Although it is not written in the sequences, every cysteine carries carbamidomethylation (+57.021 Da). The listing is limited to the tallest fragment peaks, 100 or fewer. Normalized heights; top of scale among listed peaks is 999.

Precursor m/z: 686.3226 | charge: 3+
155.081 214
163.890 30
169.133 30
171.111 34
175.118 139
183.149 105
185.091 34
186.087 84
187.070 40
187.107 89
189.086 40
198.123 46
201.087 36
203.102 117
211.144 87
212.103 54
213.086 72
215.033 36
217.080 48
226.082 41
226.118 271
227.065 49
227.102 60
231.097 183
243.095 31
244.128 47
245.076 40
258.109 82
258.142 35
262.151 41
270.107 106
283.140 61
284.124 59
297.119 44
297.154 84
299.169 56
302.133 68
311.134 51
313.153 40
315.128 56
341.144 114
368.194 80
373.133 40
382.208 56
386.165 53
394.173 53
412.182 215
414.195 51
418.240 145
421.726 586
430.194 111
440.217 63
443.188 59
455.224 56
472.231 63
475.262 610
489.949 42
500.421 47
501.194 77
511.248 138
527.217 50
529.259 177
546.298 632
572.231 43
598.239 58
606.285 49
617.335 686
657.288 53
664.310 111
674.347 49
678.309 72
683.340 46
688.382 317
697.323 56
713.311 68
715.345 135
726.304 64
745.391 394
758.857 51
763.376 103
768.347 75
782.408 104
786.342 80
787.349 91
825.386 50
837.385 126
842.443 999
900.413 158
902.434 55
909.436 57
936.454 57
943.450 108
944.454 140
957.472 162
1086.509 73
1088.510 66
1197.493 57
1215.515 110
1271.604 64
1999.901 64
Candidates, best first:
1. TEAGAVGEAGGAEDPGAAAGGSVR [confident]
Mods: none | Chemical formula: C82H133N27O35 | Error: +0.1 ppm | Backbone bonds with an ion: 16 of 23 | Protein's organism: Homo sapiens | Neutral mass: 2055.946 Da | Stretches of unproven order: T1-E2, G4-A5, G7-A9, G21-V23
Marked peaks: 175.118 -> y1, 418.240 -> y4, 475.262 -> y5, 546.298 -> y6, 617.335 -> y7, 688.382 -> y8, 745.391 -> y9, 842.443 -> y10, 421.726 -> y10++, 957.472 -> y11, 1086.509 -> y12, 1271.604 -> y15, 231.097 -> b2, 302.133 -> b3, 430.194 -> b5, 529.259 -> b6, 900.413 -> b11, 1215.515 -> b14, 213.086 -> b2-H2O, 284.124 -> b3-H2O, 341.144 -> b4-H2O, 412.182 -> b5-H2O, 511.248 -> b6-H2O, 697.323 -> b8-H2O, 768.347 -> b9-H2O, 1197.493 -> b14-H2O, 203.102 -> a2, 155.081 -> PG internal, 171.111 -> AV internal, 186.087 -> AGG internal, 187.070 -> GE internal, 187.107 -> SV internal, 201.087 -> EA internal, 217.080 -> ED-CO internal, 226.118 -> PGA internal, 227.065 -> ED-H2O internal, 244.128 -> GSV internal, 245.076 -> ED internal, 258.109 -> EAG internal, 270.107 -> DPG internal, 297.154 -> PGAA internal, 299.169 -> AGAV internal, 315.128 -> GEAG internal, 368.194 -> PGAAA internal, 373.133 -> GAED internal

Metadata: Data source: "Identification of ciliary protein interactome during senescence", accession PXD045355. The specimen is from Homo sapiens. Conditions of this sample: strain: RPTEC/TERT1; material: renal proximal tubular epithelial cells; genotype: APEX2 only; extract: streptavidin enrichment of biotinylated proteins. The enzyme used for digestion was trypsin. The instrument was Q Exactive.